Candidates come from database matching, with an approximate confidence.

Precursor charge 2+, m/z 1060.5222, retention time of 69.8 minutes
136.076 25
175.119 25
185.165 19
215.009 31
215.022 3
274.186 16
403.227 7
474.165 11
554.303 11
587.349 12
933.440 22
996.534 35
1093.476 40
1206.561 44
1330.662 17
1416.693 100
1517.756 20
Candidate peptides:
1. VLDAGM[Oxidation]TPILC[Carbamidomethyl]C[Carbamidomethyl]GEALEVR: 0.90
Molecular formula: C88H150N24O30S3; Calculated monoisotopic mass: 2119.0112 Da; Neutral mass: 2119.030 Da; Residues the ladder does not order: V1-M6, P8-I9, C12-E14, A15-L16
Explained peaks:
175.119	y1
185.165	a2
274.186	y2
403.227	y3
587.349	y5
933.440	y8
1093.476	y9
1206.561	y10
1416.693	y12
1517.756	y13

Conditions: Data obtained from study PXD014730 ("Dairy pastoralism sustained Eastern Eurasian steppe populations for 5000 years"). Ancient dental calculus from individuals at archaeological sites in the Eastern Eurasian steppe was analysed by shotgun proteomics to detect dietary milk proteins. The aim was to date the onset of ruminant and horse dairying across about 5000 years. Recorded for this sample: organism: Homo sapiens (ancient); material: dental calculus; extract: demineralized, SP3 protein extraction. Peptides were generated by digestion with trypsin. Instrument: Q Exactive.